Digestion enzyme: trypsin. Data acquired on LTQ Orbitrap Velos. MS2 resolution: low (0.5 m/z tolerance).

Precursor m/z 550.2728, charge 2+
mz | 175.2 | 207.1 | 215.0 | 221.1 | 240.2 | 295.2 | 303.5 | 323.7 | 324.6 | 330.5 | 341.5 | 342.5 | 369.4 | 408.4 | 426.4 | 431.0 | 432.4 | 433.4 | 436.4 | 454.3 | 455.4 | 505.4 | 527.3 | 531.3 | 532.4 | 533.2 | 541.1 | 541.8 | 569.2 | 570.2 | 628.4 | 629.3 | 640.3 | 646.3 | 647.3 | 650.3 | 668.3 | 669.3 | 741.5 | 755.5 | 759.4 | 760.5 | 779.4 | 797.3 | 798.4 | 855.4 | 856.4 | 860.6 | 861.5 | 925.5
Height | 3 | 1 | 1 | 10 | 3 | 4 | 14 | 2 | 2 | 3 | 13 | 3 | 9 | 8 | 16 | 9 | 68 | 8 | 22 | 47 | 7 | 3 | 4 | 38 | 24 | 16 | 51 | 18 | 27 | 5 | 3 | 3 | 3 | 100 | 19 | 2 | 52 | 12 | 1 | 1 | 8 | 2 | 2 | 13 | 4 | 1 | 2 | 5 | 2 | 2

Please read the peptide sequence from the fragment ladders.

The precursor ion at m/z 550.2728 carries charge 2+, so its neutral mass is 1098.531 Da.

Stepping through the y ions from the C-terminus, beginning from water plus a proton (19.018):
y1 175.2: +156.2 = R
y3 432.4: +257.2 = maybe A + W, or E + K/Q, or R + T; order not shown
y4 531.3: +98.9 = V
y5 646.3: +115.0 = D
y6 759.4: +113.1 = L/I
y7 860.6: +101.2 = T
Step from the final y ion to the whole peptide (MH+): 238.9 = a stretch that the mass alone does not identify

b series read N-terminus first; origin at a proton (1.007):
b? 240.2: +239.2 = a stretch that the mass alone does not identify
b? 454.3: +214.1 = maybe D + V, or L/I + T; order not shown
b? 569.2: +114.9 = D
b? 668.3: +99.1 = V
b? 797.3: +129.0 = E
b? 925.5: +128.2 = K/Q
Whole peptide (MH+, less water) minus the last b ion: 156.0 = R

What the steps support is [239.2 Da]TLDVE(K/Q)R; they leave the rest open. L = Leu or Ile.

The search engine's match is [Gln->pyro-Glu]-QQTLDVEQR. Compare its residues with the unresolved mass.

[Gln->pyro-Glu]-QQ weighs 239.091, for the gap of 239.2.
Calculated mass 1098.531 Da; observed 1098.531 Da.

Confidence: 0.99
Peaks accounted for: 175.2 is y1, 240.2 is b2, 431.0 is y7 2+, 432.4 is y3, 433.4 is y3 iso1, 436.4 is b4-H2O, 454.3 is b4, 455.4 is b4 iso1, 531.3 is y4, 541.1 is precursor-H2O 2+, 569.2 is b5, 570.2 is b5 iso1, 628.4 is y5-H2O, 640.3 is a6, 646.3 is y5, 647.3 is y5 iso1, 650.3 is b6-H2O, 668.3 is b6, 669.3 is b6 iso1, 759.4 is y6, 760.5 is y6 iso1, 779.4 is b7-H2O, 797.3 is b7, 798.4 is b7 iso1, 860.6 is y7, 861.5 is y7 iso1, 925.5 is b8